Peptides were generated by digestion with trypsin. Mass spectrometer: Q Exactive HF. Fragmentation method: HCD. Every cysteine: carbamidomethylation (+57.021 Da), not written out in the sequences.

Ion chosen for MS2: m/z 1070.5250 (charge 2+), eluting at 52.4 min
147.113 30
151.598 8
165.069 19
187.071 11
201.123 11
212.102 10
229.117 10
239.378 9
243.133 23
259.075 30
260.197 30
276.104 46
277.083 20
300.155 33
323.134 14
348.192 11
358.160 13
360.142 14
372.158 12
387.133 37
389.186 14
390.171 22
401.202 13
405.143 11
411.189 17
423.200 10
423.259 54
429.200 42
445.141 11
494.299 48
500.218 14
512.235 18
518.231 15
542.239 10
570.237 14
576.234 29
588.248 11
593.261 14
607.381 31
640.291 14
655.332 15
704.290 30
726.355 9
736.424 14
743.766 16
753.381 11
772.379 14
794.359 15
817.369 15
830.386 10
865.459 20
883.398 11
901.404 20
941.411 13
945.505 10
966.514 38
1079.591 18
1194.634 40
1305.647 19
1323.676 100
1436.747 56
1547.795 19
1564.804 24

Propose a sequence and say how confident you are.
ADLEM(ox)QIES(fo)LTEELAYLK
Est. probability: 90%
Runners-up: n/a

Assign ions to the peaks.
[(147.113, "y1"), (187.071, "b2"), (201.123, "int. DL-CO"), (229.117, "int. DL"), (243.133, "int. LE"), (259.075, "int. EM(ox)-H2O"), (260.197, "y2"), (276.104, "int. M(ox)Q"), (277.083, "int. EM(ox)"), (300.155, "b3"), (348.192, "int. LAY"), (358.160, "int. DLE"), (360.142, "int. TEE"), (372.158, "int. LEM(ox)-H2O"), (387.133, "int. EM(ox)Q-H2O"), (389.186, "int. M(ox)QI"), (390.171, "int. LEM(ox)"), (401.202, "a4"), (405.143, "int. EM(ox)Q"), (411.189, "b4-H2O"), (423.259, "y3"), (429.200, "b4"), (494.299, "y4"), (512.235, "b5-CH4SO"), (518.231, "int. LEM(ox)Q"), (576.234, "b5"), (607.381, "y5"), (640.291, "b6-CH4SO"), (704.290, "b6"), (736.424, "y6"), (753.381, "b7-CH4SO"), (817.369, "b7"), (865.459, "y7"), (966.514, "y8"), (1079.591, "y9"), (1194.634, "y10"), (1305.647, "y11-H2O"), (1323.676, "y11"), (1436.747, "y12"), (1547.795, "y13-NH3"), (1564.804, "y13")]

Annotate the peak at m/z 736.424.
m/z 736.424 is identified as y6, representing the last 6 residues (ELAYLK), charge 1+.

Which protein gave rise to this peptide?
Keratin, type I cytoskeletal 10 (KRT10, P13645, Homo sapiens), residues 267 to 284.

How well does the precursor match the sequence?
The m/z should be 1070.5219 in theory, so the error is +2.9 ppm.

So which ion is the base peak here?
You are looking at y11 at m/z 1323.676, which corresponds to the last 11 residues (ESLTEELAYLK), charge 1+.